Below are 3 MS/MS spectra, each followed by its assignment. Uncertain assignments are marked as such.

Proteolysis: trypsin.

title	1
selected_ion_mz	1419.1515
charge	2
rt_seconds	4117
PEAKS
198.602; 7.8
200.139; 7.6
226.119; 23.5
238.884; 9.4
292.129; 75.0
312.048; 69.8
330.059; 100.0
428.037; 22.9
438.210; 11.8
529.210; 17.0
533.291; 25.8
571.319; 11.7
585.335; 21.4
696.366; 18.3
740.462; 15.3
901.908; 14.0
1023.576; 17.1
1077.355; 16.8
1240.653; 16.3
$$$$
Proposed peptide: YQLNPQGMDTSNMDVFVAQYADTVK with an M+2 precursor [0.25]; alternatively YQLN[+0.9840]PQGMDTSNMDVFVAQYADTVK with an M+1 precursor [0.15]; alternatively YQLNPQGMDTSN[+0.9840]MDVFVAQYADTVK with an M+1 precursor [0.10]
The 1 Da shift has two readings: isotope or deamidation.
Observed mass: 2836.288 Da (M+2 peak)
Interpreted peaks, taking the likeliest candidate: y5 533.291, y6 696.366, y11 1240.653, b2 292.129, int(PQGMD) 529.210

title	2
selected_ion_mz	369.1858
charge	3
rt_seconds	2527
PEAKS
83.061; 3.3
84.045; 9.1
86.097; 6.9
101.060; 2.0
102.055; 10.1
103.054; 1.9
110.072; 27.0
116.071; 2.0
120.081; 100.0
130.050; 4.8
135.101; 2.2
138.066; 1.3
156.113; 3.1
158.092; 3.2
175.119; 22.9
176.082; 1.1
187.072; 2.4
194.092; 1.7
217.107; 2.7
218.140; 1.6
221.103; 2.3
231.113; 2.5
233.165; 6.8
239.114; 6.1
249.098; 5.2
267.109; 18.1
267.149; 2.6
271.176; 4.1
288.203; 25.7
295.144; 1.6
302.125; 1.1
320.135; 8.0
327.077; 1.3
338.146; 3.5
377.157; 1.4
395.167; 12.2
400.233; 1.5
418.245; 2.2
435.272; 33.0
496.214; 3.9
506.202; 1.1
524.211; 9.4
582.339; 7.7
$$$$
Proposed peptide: HEAGEFFIR [0.99]
Modifications: none
Error: +0.3 ppm
Share of listed intensity explained: 89%
Observed mass: 1104.536 Da
Interpreted peaks: y1 175.119, y2 288.203, y3 435.272, y3^2 218.140, y4 582.339, b2 267.109, b3 338.146, b4 395.167, b5 524.211, y1-NH3 158.092, y2-NH3 271.176, y3-NH3 418.245, b2-H2O 249.098, b3-H2O 320.135, b4-H2O 377.157, b5-H2O 506.202, a2 239.114, a5 496.214, int(GE) 187.072, int(FF-CO) 267.149, int(FF) 295.144, imm(E-H2O) 84.045, imm(L/I) 86.097, imm(E) 102.055, imm(H) 110.072, imm(F) 120.081

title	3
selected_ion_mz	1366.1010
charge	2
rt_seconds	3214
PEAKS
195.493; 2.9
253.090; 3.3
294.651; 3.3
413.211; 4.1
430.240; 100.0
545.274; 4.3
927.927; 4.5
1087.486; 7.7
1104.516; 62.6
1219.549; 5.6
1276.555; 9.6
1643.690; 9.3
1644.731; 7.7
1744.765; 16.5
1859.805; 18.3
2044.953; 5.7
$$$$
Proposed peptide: LGWSQYHDTGFYGN[+0.9840]GFQNNNGPTR [0.65]; alternatively LGWSQYHDTGFYGNGFQNNN[+0.9840]GPTR [0.20]
The site of the modification is ambiguous.
Observed mass: 2730.187 Da
Interpreted peaks, taking the likeliest candidate: y4 430.240, y10 1104.516, y11 1219.549, y12 1276.555, y15 1643.690, y16 1744.765, y17 1859.805, y4-NH3 413.211, y10-NH3 1087.486